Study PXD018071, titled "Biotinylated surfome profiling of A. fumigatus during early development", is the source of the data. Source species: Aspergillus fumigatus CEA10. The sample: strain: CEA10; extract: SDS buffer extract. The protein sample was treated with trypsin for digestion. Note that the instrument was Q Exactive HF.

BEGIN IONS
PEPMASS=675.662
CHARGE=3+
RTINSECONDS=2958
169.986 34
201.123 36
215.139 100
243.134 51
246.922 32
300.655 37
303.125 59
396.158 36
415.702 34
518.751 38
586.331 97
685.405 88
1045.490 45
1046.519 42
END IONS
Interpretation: LEDLSPSTHNMDVPNVTR
Estimated probability: 0.60
Measured neutral mass: 2023.964 Da
Annotation: internal-LS = 201.123, a2 = 215.139, b2 = 243.134, y5 = 586.331, y6 = 685.405, y9 = 1045.490